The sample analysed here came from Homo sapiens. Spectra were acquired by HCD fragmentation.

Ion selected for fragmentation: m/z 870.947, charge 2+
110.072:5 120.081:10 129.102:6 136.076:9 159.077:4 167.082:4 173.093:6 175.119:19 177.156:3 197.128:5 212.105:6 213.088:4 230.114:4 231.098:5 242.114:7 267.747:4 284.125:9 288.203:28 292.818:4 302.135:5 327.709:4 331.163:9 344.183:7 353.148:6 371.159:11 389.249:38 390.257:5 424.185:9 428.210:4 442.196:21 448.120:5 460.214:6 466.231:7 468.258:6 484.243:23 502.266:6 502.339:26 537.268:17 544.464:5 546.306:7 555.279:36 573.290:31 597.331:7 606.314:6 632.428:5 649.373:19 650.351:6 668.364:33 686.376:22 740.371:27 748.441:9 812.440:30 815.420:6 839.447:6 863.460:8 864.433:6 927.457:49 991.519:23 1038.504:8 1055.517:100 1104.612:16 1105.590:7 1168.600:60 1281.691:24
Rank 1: ASATELLQDYM(ox)LTLR
Conf.: very high, 99%
Mods: oxidation on M11
Molecular formula: C75H125N19O26S
Calculated mass: 1739.8764 Da
Cleavages seen: 13 of 14
Source protein: Cerebral cavernous malformations 2 protein (CCM2, Q9BSQ5)
Protein positions: 293-307
Protein's organism: Homo sapiens
Annotation:
175.119  y1 +R
288.203  y2 +L
389.249  y3 +T
502.339  y4 +L
649.373  y5 +M(ox)
812.440  y6 +Y
927.457  y7 +D
1055.517  y8 +Q
1168.600  y9 +L
1281.691  y10 +L
159.077  b2 +AS
230.114  b3 +A
331.163  b4 +T
573.290  b6 +EL
686.376  b7 +L
748.441  y6-CH4SO
863.460  y7-CH4SO
991.519  y8-CH4SO
1038.504  y8-NH3
1104.612  y9-CH4SO
212.105  b3-H2O
442.196  b5-H2O
555.279  b6-H2O
668.364  b7-H2O
173.093  int. AT
213.088  int. TE-H2O
231.098  int. TE
284.125  int. ATE-H2O
302.135  int. ATE
344.183  int. TEL
136.076  immonium Y